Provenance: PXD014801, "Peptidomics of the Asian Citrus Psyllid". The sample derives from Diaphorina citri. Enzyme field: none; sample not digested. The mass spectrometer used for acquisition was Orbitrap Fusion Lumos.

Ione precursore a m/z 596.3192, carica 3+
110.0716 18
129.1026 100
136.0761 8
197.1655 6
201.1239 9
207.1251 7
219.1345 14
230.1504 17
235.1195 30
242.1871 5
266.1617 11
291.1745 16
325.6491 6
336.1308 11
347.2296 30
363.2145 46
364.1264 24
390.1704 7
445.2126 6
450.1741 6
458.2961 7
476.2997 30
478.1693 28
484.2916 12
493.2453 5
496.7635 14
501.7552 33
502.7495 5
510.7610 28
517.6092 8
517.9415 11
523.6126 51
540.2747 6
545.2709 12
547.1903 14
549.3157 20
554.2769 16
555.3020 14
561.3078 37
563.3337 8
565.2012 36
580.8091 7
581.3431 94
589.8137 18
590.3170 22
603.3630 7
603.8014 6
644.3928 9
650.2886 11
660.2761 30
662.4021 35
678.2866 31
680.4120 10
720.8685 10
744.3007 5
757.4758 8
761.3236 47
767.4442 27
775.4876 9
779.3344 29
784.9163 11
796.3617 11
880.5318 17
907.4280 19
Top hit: [Gln->pyro-Glu]-QDHNSITKLSVPHKLS
Confidence in the match: 0.99
Modifications: cyclisation to pyroglutamate on the N-terminus | Formula: C78H127N23O25 | Precursor mass error: -0.9 ppm | Matched intensity: 70% | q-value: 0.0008 | Source protein: Uncharacterized protein LOC103510254 isoform X3 (LOC103510254, A0A3Q0IV52) | Protein positions: 27-42 | Protein's organism: Diaphorina citri | Residues the ladder does not order: Q1-H3, L15-S16
Labelled peaks:
110.0716 18 Imm-H
129.1026 100 unassigned
136.0761 8 unassigned
197.1655 6 unassigned
201.1239 9 y2-H2O
207.1251 7 int(PH-CO)
219.1345 14 y2
230.1504 17 int(TK)
235.1195 30 int(PH)
242.1871 5 int(KL)
266.1617 11 int(HK)
291.1745 16 y5++
325.6491 6 unassigned
336.1308 11 a3
347.2296 30 y3
363.2145 46 int(PHK)
364.1264 24 b3
390.1704 7 b7++
445.2126 6 b8-H2O++
450.1741 6 a4
458.2961 7 unassigned
476.2997 30 int(PHKL)
478.1693 28 b4
484.2916 12 y4
493.2453 5 unassigned
496.7635 14 unassigned
501.7552 33 b9-H2O++
502.7495 5 unassigned
510.7610 28 b9++
517.6092 8 unassigned
517.9415 11 unassigned
523.6126 51 unassigned
540.2747 6 unassigned
545.2709 12 b10-H2O++
547.1903 14 b5-H2O
549.3157 20 unassigned
554.2769 16 b10++
555.3020 14 unassigned
561.3078 37 unassigned
563.3337 8 y5-H2O
565.2012 36 b5
580.8091 7 unassigned
581.3431 94 y5
589.8137 18 unassigned
590.3170 22 prec-H2O+++
603.3630 7 y11-NH3++
603.8014 6 unassigned
644.3928 9 unassigned
650.2886 11 a6
660.2761 30 b6-H2O
662.4021 35 y6-H2O
678.2866 31 b6
680.4120 10 y6
720.8685 10 b13++
744.3007 5 unassigned
757.4758 8 unassigned
761.3236 47 b7-H2O
767.4442 27 y7
775.4876 9 unassigned
779.3344 29 b7
784.9163 11 b14++
796.3617 11 unassigned
880.5318 17 y8
907.4280 19 b8